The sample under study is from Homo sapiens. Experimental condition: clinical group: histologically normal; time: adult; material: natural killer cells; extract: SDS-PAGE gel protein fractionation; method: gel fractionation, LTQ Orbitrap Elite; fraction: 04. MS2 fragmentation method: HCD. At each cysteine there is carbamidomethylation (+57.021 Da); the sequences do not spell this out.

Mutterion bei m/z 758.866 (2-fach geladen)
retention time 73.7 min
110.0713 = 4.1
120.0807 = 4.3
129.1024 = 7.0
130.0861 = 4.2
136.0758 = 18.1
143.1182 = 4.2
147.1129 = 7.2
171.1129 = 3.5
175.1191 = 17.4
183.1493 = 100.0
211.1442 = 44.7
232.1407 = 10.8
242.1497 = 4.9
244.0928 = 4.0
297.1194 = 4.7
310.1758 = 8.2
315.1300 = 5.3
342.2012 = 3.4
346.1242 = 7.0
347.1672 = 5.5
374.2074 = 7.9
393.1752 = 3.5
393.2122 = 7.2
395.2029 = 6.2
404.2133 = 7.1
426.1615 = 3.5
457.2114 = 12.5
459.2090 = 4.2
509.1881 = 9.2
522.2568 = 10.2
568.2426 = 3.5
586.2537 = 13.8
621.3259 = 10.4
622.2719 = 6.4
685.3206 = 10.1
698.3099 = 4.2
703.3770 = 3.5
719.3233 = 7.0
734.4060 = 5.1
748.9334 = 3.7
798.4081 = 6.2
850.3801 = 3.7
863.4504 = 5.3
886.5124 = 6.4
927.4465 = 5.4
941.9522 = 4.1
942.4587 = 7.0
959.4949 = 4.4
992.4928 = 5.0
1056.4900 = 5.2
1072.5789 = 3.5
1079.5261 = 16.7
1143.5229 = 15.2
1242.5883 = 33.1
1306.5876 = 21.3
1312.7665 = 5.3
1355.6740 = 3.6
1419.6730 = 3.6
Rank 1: PIYSEEIVEM(ox)YK - 99%
Formula: C69H105N13O23S
Intensity explained: 75%
Bonds covered: 11 of 11
Source protein: Myosin-9 (MYH9, P35579)
Protein positions: 128-139
Species: Homo sapiens
Measured neutral mass: 1515.717 Da
Residues whose order the peaks leave open: none
Peak identities: 129.1024 (y1-H2O) | 130.0861 (y1-NH3) | 136.0758 (imm. Y) | 147.1129 (y1) | 183.1493 (a2) | 211.1442 (b2) | 310.1758 (y2) | 342.2012 (int. EIV) | 346.1242 (int. SEE) | 374.2074 (b3) | 393.2122 (y3-CH4SO) | 457.2114 (y3) | 459.2090 (int. SEEI) | 509.1881 (int. YSEE) | 522.2568 (y4-CH4SO) | 568.2426 (y4-H2O) | 586.2537 (y4) | 621.3259 (y5-CH4SO) | 685.3206 (y5) | 719.3233 (b6) | 734.4060 (y6-CH4SO) | 798.4081 (y6) | 863.4504 (y7-CH4SO) | 927.4465 (y7) | 992.4928 (y8-CH4SO) | 1056.4900 (y8) | 1079.5261 (y9-CH4SO) | 1143.5229 (y9) | 1242.5883 (y10-CH4SO) | 1306.5876 (y10) | 1355.6740 (y11-CH4SO) | 1419.6730 (y11)